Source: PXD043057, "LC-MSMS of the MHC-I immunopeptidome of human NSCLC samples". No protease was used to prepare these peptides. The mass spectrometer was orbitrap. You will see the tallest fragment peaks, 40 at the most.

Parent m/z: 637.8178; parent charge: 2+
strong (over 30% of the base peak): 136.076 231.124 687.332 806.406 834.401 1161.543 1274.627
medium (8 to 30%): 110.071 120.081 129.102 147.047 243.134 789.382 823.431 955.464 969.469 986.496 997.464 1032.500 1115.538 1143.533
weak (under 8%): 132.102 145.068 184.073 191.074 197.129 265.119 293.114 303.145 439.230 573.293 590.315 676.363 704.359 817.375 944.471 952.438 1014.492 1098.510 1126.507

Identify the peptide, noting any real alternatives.
  YRNRNFYEL 99%

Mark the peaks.
* 120.081 = imm(F)
* 132.102 = y1
* 136.076 = imm(Y)
* 243.134 = y2-H2O
* 303.145 = b2-NH3
* 573.293 = b4-NH3
* 590.315 = b4
* 676.363 = a5
* 687.332 = b5-NH3
* 704.359 = b5
* 834.401 = b6-NH3
* 955.464 = y7
* 986.496 = a7
* 997.464 = b7-NH3
* 1014.492 = b7
* 1115.538 = a8
* 1126.507 = b8-NH3
* 1143.533 = b8
* 1274.627 = precursor

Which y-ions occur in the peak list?
y1 and y7.

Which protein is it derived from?
Unconventional myosin-Ib (MYO1B, O43795), residues 72 to 80.

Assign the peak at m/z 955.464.
The peak at m/z 955.464 comes from y7, that is, the last 7 residues (NRNFYEL), charge 1+.

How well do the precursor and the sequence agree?
Taking 637.8175 as the calculated m/z, the error equals +0.5 ppm.